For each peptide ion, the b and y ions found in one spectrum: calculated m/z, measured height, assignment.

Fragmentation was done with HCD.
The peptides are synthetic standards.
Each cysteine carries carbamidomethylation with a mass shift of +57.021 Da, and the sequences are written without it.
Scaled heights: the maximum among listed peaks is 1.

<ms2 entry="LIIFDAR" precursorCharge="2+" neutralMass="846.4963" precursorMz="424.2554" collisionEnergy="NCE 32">
<mass>175.119 227.175 246.156 361.183 508.251 621.336 734.420</mass>
<int>0.09 0.24 0.85 0.10 0.31 1.00 0.12</int>
<assignment>"y1" "b2" "y2" "y3" "y4" "y5" "y6"</assignment>
</ms2>

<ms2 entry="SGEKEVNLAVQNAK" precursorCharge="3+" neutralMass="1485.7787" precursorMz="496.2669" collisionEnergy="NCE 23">
<mass>145.061 147.113 218.150 274.103 280.164 315.682 332.193 372.224 372.680 402.198 429.222 460.251 464.740 514.275 531.241 559.320 607.349 630.357 671.870 700.381 743.441 744.352 857.436 928.473</mass>
<int>0.04 0.02 0.01 0.02 0.16 0.11 0.08 0.08 0.36 0.01 0.40 0.37 0.17 0.01 0.04 1.00 0.02 0.56 0.03 0.03 0.08 0.46 0.15 0.05</int>
<assignment>"b2" "y1" "y2" "b3" "y5^2" "y6^2" "y3" "y7^2" "b7^2" "b4" "b8^2" "y4" "b9^2" "b10^2" "b5" "y5" "y11^2" "y6" "y12^2" "y13^2" "y7" "b7" "b8" "b9"</assignment>
</ms2>

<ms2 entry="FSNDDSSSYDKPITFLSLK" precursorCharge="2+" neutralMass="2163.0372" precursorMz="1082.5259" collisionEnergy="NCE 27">
<mass>147.113 235.108 260.197 347.229 349.151 460.313 464.178 579.205 607.381 666.237 708.429 749.911 753.269 779.339 793.427 821.513 840.301 850.941 852.873 908.454 918.566 952.931 965.476 1003.364 1008.992 1046.661 1118.391 1161.688 1246.486 1324.751 1343.539 1411.783 1456.623 1498.815 1557.670 1585.847 1700.874 1704.739 1817.823 1904.855</mass>
<int>0.22 0.04 0.25 0.60 0.05 0.31 0.17 0.23 0.18 0.10 0.34 0.05 0.03 0.07 0.36 0.03 0.05 0.31 0.05 0.16 1.00 0.07 0.33 0.06 0.25 0.48 0.32 0.31 0.18 0.22 0.03 0.22 0.14 0.17 0.08 0.18 0.07 0.07 0.11 0.04</int>
<assignment>"y1" "b2" "y2" "y3" "b3" "y4" "b4" "b5" "y5" "b6" "y6" "y13^2" "b7" "b14^2" "y14^2" "y7" "b8" "y15^2" "b15^2" "y16^2" "y8" "b17^2" "y17^2" "b9" "y18^2" "y9" "b10" "y10" "b11" "y11" "b12" "y12" "b13" "y13" "b14" "y14" "y15" "b15" "b16" "b17"</assignment>
</ms2>

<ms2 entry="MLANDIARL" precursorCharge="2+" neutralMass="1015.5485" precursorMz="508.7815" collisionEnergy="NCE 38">
<mass>132.102 245.132 288.203 316.169 359.240 472.324 587.351 701.394 772.431 885.515</mass>
<int>0.21 0.21 0.04 0.04 0.20 0.40 0.15 0.30 1.00 0.21</int>
<assignment>"y1" "b2" "y2" "b3" "y3" "y4" "y5" "y6" "y7" "y8"</assignment>
</ms2>

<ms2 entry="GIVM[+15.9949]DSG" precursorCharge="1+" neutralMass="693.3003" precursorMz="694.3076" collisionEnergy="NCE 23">
<mass>270.181 417.217 425.134 524.202 532.244 619.276</mass>
<int>0.12 0.57 1.00 0.96 0.64 0.89</int>
<assignment>"b3" "b4" "y4" "y5" "b5" "b6"</assignment>
</ms2>

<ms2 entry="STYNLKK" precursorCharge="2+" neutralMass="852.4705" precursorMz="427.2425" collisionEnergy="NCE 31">
<mass>147.113 189.087 275.208 333.203 352.150 383.727 388.292 466.193 502.335 579.277 665.398 707.372 766.446</mass>
<int>0.52 0.51 0.34 0.15 0.02 0.23 0.17 0.06 0.42 0.03 1.00 0.02 0.14</int>
<assignment>"y1" "b2" "y2" "y5^2" "b3" "y6^2" "y3" "b4" "y4" "b5" "y5" "b6" "y6"</assignment>
</ms2>

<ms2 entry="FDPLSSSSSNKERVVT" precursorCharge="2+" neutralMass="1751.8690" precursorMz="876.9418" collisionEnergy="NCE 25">
<mass>360.155 473.239 560.271 640.826 718.344 745.894 767.878 803.408 817.413 1019.548 1106.580 1193.612 1280.644</mass>
<int>0.04 0.02 0.02 0.04 0.04 1.00 0.08 0.08 0.22 0.02 0.04 0.06 0.08</int>
<assignment>"b3" "b4" "b5" "y12^2" "b13^2" "y14^2" "b14^2" "y15^2" "b15^2" "y9" "y10" "y11" "y12"</assignment>
</ms2>

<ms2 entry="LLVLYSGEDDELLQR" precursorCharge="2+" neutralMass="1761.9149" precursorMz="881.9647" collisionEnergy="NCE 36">
<mass>175.119 227.175 303.178 326.244 416.262 439.328 529.346 658.388 773.415 888.442 1017.485 1074.506 1161.538 1324.602 1437.686 1536.754</mass>
<int>0.15 1.00 0.07 0.36 0.07 0.02 0.14 0.30 0.21 0.11 0.05 0.26 0.48 0.36 0.18 0.05</int>
<assignment>"y1" "b2" "y2" "b3" "y3" "b4" "y4" "y5" "y6" "y7" "y8" "y9" "y10" "y11" "y12" "y13"</assignment>
</ms2>

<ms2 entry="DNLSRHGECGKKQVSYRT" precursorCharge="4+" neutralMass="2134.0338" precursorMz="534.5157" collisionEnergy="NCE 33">
<mass>120.066 230.077 343.161 362.180 390.691 439.230 441.246 455.212 461.558 471.570 504.244 517.256 526.262 533.804 537.267 569.290 586.294 598.301 613.819 625.330 627.786 635.995 674.010 678.340 691.833 706.851 723.353 753.389 775.381 881.484</mass>
<int>0.03 0.46 0.03 0.10 0.03 0.05 0.10 0.08 0.08 0.05 0.13 0.08 0.72 0.05 0.10 0.08 0.08 1.00 0.21 0.33 0.10 0.87 0.08 0.28 0.05 0.18 0.03 0.23 0.05 0.05</int>
<assignment>"y1" "b2" "b3" "b6^2" "b7^2" "y3" "y7^2" "b8^2" "b12^3" "y12^3" "b13^3" "y13^3" "y4" "y9^2" "b14^3" "y14^3" "b5" "y15^3" "y10^2" "y5" "b11^2" "y16^3" "y17^3" "y11^2" "b12^2" "y12^2" "b6" "y6" "y13^2" "y7"</assignment>
</ms2>

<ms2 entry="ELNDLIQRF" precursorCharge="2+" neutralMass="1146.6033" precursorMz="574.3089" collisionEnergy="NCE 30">
<mass>166.086 243.134 322.187 338.711 357.177 450.246 453.246 472.204 563.330 585.288 676.414 791.441 905.484 1018.568</mass>
<int>0.10 0.19 0.34 0.01 0.03 0.84 0.02 0.10 1.00 0.06 0.42 0.39 0.79 0.02</int>
<assignment>"y1" "b2" "y2" "y5^2" "b3" "y3" "y7^2" "b4" "y4" "b5" "y5" "y6" "y7" "y8"</assignment>
</ms2>

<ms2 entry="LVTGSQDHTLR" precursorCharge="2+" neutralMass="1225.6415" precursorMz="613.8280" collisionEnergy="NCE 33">
<mass>175.119 213.160 288.203 314.207 371.229 389.251 419.706 428.717 457.228 507.752 526.310 557.286 641.337 769.395 838.405 856.427 913.449 1014.496 1113.565</mass>
<int>0.22 0.31 0.07 0.05 0.02 0.07 0.05 0.08 0.18 0.86 0.23 0.18 0.12 0.11 0.03 0.15 0.36 1.00 0.04</int>
<assignment>"y1" "b2" "y2" "b3" "b4" "y3" "b8^2" "y7^2" "y8^2" "y9^2" "y4" "y10^2" "y5" "y6" "b8" "y7" "y8" "y9" "y10"</assignment>
</ms2>

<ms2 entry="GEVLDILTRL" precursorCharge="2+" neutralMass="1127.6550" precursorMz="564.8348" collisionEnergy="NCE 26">
<mass>132.102 187.071 286.140 288.203 389.251 399.224 422.269 471.803 499.287 502.335 514.251 615.419 627.335 730.446 740.419 841.467 843.530 942.598 997.568</mass>
<int>0.02 0.36 0.60 0.07 0.22 0.10 0.02 0.05 0.02 0.40 0.11 0.31 0.09 1.00 0.03 0.02 0.74 0.19 0.03</int>
<assignment>"y1" "b2" "b3" "y2" "y3" "b4" "y7^2" "y8^2" "b9^2" "y4" "b5" "y5" "b6" "y6" "b7" "b8" "y7" "y8" "b9"</assignment>
</ms2>

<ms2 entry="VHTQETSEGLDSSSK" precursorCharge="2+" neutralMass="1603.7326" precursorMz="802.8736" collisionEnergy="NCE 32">
<mass>147.113 234.145 237.135 321.177 338.182 408.209 466.241 523.236 595.283 636.320 693.341 696.331 753.339 783.363 822.384 909.416 912.406 1010.464 1082.511 1139.506 1197.538 1267.565 1368.613</mass>
<int>0.06 0.09 1.00 0.07 0.15 0.17 0.03 0.08 0.06 0.03 0.12 0.04 0.25 0.03 0.04 0.09 0.04 0.14 0.04 0.14 0.03 0.13 0.39</int>
<assignment>"y1" "y2" "b2" "y3" "b3" "y4" "b4" "y5" "b5" "y6" "y7" "b6" "y14^2" "b7" "y8" "y9" "b8" "y10" "b10" "y11" "b11" "y12" "y13"</assignment>
</ms2>